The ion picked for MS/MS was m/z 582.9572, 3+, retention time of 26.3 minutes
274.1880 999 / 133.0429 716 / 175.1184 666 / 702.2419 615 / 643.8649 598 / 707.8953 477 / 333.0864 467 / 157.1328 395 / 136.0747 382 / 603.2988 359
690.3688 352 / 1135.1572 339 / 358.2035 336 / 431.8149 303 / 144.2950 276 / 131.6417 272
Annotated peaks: 175.1184 is y1 +R; 274.1880 is y2 +V; 643.8649 is y11²⁺; 707.8953 is y12²⁺ +Q; 333.0864 is b3 +DGC(cam); 133.0429 is imm. C(cam)
Leading candidate: DGC(cam)QTQQGRTVLEVR (fairly confident, 90%)
Calculated monoisotopic mass: 1745.8479 Da | Error: +1.1 ppm | Backbone bonds with an ion: 4 of 14 | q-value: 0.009 | From protein: Collagen type XI alpha 2 chain (Col11a2, A0ABK0M6S3) | Order not shown by the fragments: D1-C3, T5-E13

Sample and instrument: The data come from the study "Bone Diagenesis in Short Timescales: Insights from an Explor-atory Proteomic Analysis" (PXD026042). The origin of the sample is Rattus rattus. Recorded for this sample: material: limb bone; extract: acid-insoluble guanidine hydrochloride extract. The proteins were cleaved with trypsin. Data acquired on Q Exactive HF.